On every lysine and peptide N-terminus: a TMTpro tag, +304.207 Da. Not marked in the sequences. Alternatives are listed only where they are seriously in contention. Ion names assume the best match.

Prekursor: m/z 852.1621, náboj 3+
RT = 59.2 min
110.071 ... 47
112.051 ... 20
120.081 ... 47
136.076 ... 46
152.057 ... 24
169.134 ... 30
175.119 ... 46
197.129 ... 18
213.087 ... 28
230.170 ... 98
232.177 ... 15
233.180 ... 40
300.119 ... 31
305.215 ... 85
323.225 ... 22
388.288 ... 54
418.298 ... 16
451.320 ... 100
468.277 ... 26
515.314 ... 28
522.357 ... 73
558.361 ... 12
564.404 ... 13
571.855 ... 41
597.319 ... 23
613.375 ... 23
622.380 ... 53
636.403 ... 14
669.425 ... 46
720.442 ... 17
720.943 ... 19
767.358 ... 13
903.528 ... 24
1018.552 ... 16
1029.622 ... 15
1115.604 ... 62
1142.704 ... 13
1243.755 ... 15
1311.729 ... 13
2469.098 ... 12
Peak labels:
451.320: y(1)+ +K
522.357: y(2)+ +A
669.425: y(3)+ +F
903.528: y(5)+ +SF
1018.552: y(6)+ +D
1115.604: y(7)+ +P
1311.729: y(9)+ +PV
468.277: b(1)+ +Y
597.319: b(2)+ +E
1029.622: b(3)+ +K
515.314: b(3)++
1142.704: b(4)+ +L
571.855: b(4)++
1243.755: b(5)+ +T
622.380: b(5)++
720.442: b(7)++ +PV
613.375: b(5)-H2O++
169.134: internal-PV-CO
197.129: internal-PV
213.087: internal-PD
300.119: internal-PDS
120.081: imm. F
136.076: imm. Y
305.215: intact tag
720.943: b(7)++ isotope
Interpretation: YEKLTPVPDSFFAK
Reliability: 99%
Modified residues: only the fixed ones
Error: -0.8 ppm
Explained intensity: 67%
Bonds covered: 11 of 13
Precursor neutral mass: 2553.464 Da
Order not shown by the fragments: P6-V7, S10-F11

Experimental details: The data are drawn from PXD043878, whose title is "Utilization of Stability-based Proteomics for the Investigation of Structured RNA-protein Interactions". Sample origin: Homo sapiens. Protein cleavage by trypsin. Run on Orbitrap Exploris 480, fragmented with HCD.